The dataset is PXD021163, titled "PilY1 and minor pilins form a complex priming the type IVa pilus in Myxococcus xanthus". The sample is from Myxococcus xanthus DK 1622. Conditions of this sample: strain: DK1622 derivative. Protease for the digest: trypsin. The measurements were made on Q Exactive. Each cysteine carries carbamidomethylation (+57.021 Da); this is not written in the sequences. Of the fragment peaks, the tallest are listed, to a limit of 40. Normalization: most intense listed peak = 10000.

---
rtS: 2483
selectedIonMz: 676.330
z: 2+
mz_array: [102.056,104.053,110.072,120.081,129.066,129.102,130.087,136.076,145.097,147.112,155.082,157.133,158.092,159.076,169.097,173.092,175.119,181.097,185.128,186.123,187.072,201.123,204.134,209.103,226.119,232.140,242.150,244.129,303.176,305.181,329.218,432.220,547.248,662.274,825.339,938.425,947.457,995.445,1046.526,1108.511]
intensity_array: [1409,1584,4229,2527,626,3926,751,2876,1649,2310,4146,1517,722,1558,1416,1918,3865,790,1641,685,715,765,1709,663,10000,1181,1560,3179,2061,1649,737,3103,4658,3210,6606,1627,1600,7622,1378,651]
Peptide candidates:
1) ATALGLYDDEAGR: 0.99
Mods: none
Molecular formula: C57H90N16O22
Intensity explained: 69%
Cleavages seen: 11 of 12
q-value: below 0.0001
Residues whose order the peaks leave open: A1-T2
Assigned peaks:
y_1: 175.119
y_2: 232.140
y_3: 303.176
y_4: 432.220
y_5: 547.248
y_6: 662.274
y_7: 825.339
y_8: 938.425
y_9: 995.445
b_2: 173.092
b_3: 244.129
y_1-NH3: 158.092
b_2-H2O: 155.082
b_3-H2O: 226.119
a_2: 145.097
int AG: 129.066
int AL-CO: 157.133
int AL: 185.128
int ALG: 242.150
immonium E: 102.056
immonium Y: 136.076